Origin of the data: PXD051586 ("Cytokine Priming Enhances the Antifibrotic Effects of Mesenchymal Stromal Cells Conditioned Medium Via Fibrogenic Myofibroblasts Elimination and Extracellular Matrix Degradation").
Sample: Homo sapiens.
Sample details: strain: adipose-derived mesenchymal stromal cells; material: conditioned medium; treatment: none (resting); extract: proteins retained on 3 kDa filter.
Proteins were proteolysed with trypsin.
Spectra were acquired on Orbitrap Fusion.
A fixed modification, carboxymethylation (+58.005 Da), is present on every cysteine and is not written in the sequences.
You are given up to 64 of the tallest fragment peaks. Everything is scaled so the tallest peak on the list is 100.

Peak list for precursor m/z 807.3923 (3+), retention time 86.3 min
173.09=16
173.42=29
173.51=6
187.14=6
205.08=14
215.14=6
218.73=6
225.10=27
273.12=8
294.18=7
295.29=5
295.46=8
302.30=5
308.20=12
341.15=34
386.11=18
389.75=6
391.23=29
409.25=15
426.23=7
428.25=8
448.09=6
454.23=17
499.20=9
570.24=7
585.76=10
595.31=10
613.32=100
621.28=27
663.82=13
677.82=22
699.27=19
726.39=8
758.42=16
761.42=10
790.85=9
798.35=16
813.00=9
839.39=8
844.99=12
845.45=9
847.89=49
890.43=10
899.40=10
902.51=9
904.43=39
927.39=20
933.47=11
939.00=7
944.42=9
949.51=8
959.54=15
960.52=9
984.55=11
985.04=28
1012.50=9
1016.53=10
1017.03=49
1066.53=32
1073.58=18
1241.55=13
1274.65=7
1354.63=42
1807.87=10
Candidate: SHCIAEVEKDAIPENLPPLTAD [99%]
Modified residues: only the fixed ones
Elemental formula: C104H166N26O38S
Monoisotopic mass: 2419.1577 Da
Explained intensity: 61%
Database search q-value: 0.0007
Species: Bos taurus
Observed mass: 2419.155 Da
Specificity: one end was not made by the enzyme
Order not fixed by the main ion series: S1-H2, K9-D10, P13-E14, P17-T20, A21-D22
Marked peaks: int(TA) = 173.09, int(LT-CO) = 187.14, y2 = 205.08, int(LT) = 215.14, b2 = 225.10, int(LPP) = 308.20, int(PEN) = 341.15, b3 = 386.11, int(PPLT) = 409.25, int(KDAI) = 428.25, int(IPEN) = 454.23, b4 = 499.20, b5 = 570.24, b10++ = 585.76, y6-H2O = 595.31, y6 = 613.32, b11++ = 621.28, b12++ = 677.82, b6 = 699.27, y7 = 726.39, b14++ = 790.85, b7 = 798.35, b15-NH3++ = 839.39, b15++ = 847.89, a8 = 899.40, b16++ = 904.43, b8 = 927.39, y10 = 1066.53, b11 = 1241.55, b12 = 1354.63, b16 = 1807.87